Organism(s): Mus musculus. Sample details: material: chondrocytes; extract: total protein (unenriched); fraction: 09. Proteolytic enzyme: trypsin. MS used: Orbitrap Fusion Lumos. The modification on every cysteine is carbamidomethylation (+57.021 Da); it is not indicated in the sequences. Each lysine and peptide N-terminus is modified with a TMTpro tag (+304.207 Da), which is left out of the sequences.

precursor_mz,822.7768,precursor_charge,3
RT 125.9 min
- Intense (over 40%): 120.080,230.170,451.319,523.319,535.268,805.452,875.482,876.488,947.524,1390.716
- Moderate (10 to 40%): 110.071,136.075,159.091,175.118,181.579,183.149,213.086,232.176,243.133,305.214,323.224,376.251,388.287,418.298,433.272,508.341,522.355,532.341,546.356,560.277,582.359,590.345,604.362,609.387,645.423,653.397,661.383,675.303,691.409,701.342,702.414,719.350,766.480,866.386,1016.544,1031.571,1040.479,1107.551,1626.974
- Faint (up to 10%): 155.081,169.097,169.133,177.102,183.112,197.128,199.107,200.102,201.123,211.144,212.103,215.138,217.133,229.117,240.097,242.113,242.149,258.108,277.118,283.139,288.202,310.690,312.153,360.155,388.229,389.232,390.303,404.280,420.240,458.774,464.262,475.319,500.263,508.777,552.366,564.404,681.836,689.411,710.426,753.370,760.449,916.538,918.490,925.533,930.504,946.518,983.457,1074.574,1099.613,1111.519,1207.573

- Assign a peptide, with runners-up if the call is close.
  AFPANAACFLGFEIAMK
Confidence: 99%

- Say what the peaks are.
  y1+ 451.319
y2+ 582.359
y3+ 653.397
y4+ 766.480
y7+ 1099.613
b1+ 376.251
b2+ 523.319
b4+ 691.409
b5+ 805.452
b6+ 876.488
b7+ 947.524
b8+ 1107.551
b7-NH3+ 930.504
int(PAN) 283.139
imm(F) 120.080
cleaved tag 305.214
Probable co-eluting peptide: QVEVDAQQCMLEILDTAGTEQFTAMR/4 at m/z 822.90, with y1+ 175.118, b2+ 532.341, b3+ 661.383, y6+ 753.370, b4+ 760.449, b5+ 875.482, b6+ 946.518, y8+ 983.457, y9+ 1040.479, b7+ 1074.574, y10+ 1111.519